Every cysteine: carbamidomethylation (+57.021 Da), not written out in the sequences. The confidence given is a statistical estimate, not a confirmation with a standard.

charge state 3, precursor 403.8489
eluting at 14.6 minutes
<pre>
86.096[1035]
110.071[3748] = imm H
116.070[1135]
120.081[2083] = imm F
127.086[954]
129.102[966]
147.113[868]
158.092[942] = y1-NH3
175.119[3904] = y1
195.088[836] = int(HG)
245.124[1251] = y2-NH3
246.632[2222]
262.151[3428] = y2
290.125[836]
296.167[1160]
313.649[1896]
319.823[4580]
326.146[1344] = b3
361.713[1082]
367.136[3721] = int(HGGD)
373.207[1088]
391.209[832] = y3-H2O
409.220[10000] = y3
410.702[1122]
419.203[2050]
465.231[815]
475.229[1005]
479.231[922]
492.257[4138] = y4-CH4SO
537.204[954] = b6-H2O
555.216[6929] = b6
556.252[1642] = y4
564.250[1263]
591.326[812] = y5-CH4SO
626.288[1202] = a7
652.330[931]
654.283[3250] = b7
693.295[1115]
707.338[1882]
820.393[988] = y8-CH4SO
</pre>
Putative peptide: STHGGDVM(+15.99)FSR
Probability correct: 0.99
Elemental formula: C49H76N16O18S | Matched intensity: 64% | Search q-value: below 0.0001 | Observed mass: 1208.525 Da | Residues whose order the peaks leave open: S1-H3, G4-D6

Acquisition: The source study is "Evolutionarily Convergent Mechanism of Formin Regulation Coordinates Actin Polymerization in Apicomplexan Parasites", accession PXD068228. organism=Toxoplasma gondii ME49. Experimental condition: strain: ME49; extract: in-gel tryptic digest. Digestion protease: trypsin. MS instrument: Orbitrap Eclipse.